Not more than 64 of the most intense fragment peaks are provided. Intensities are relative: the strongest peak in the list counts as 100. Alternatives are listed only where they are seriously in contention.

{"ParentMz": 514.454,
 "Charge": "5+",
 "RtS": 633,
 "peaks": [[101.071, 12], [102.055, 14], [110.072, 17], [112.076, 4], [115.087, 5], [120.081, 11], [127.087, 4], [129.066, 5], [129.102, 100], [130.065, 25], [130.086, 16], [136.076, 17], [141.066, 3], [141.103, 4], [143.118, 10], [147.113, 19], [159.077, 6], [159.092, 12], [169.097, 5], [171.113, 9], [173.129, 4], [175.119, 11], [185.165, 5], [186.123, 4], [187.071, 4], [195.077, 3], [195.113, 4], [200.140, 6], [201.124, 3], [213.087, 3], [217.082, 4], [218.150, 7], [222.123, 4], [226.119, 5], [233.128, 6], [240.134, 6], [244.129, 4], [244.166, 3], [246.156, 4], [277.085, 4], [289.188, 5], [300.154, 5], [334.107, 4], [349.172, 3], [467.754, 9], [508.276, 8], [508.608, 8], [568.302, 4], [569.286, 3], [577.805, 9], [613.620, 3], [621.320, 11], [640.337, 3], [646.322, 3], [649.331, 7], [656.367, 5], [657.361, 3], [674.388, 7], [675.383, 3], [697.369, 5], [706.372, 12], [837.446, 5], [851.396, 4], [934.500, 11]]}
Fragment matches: 147.113 [y1 +K] | 218.150 [y2 +A] | 289.188 [y3 +A] | 674.388 [y6 +EQK] | 837.446 [y7 +Y] | 934.500 [y8 +P] | 467.754 [y8++] | 171.113 [b2 +LG] | 300.154 [b3 +E] | 129.102 [y1-H2O] | 130.086 [y1-NH3] | 200.140 [y2-H2O] | 201.124 [y2-NH3] | 656.367 [y6-H2O] | 657.361 [y6-NH3] | 143.118 [a2] | 334.107 [internal GEM(ox)] | 646.322 [internal PYEQK] | 101.071 [Q immonium] | 102.055 [E immonium] | 136.076 [Y immonium] | 159.092 [W immonium]
Assignment: LGEM(ox)WSEQSAKDKQPYEQKAAK
Match confidence: very likely
Molecular formula: C111H174N30O38S
Intensity explained: 53%
Bonds covered: 8 of 21
Protein: High mobility group protein B2 (HMGB2, P26583)
Position in protein: 129-150
Residues the ladder does not order: L1-G2, M4-Q14, E17-K19

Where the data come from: The sample derives from Homo sapiens. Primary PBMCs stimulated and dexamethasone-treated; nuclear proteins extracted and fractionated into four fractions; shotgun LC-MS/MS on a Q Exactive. Sample conditions: material: peripheral blood mononuclear cells; treatment: inflammatory stimulation plus dexamethasone; extract: nuclear proteins; method: Q Exactive LC-MS/MS. Digestion was done with trypsin. Fragmentation method: HCD.